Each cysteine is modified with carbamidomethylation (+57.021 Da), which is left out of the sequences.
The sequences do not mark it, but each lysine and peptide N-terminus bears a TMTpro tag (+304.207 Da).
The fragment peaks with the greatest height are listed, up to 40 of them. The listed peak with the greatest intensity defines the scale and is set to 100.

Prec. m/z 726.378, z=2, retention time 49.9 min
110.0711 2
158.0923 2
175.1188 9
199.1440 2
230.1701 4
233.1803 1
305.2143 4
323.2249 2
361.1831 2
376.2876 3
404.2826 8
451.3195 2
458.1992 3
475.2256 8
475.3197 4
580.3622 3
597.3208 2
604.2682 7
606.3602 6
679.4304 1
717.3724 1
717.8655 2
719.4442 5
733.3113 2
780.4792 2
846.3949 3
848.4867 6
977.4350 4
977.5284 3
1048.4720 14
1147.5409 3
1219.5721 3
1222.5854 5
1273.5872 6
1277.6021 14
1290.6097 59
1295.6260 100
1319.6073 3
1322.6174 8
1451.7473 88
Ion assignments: 175.1188: y1 +R | 361.1831: y3 +GE | 475.2256: y4 +N | 604.2682: y5 +E | 733.3113: y6 +E | 846.3949: y7 +L | 977.4350: y8 +M | 1048.4720: y9 +A | 404.2826: b1 +V | 475.3197: b2 +A | 606.3602: b3 +M | 719.4442: b4 +L | 848.4867: b5 +E | 977.5284: b6 +E | 158.0923: y1-NH3 | 458.1992: y4-NH3 | 376.2876: a1 | 717.3724: precursor-H2O 2+ | 717.8655: precursor-NH3 2+ | 1451.7473: precursor | 305.2143: intact tag
Peptide call: VAMLEENGER
Posterior probability: 0.99
Modified residues: only the fixed ones
Monoisotopic mass: 1450.7411 Da
Intensity explained: 45%
Protein: NudC domain containing 3 (Nudcd3, A0A8I6A4I4)
Taxon: Rattus norvegicus
Observed mass: 1450.741 Da
Residues whose order the peaks leave open: G8-E9

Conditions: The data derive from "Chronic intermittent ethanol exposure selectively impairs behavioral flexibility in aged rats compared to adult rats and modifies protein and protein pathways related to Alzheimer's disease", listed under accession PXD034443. The specimen is from Rattus norvegicus. The digestion used trypsin. MS/MS acquired on Q Exactive HF.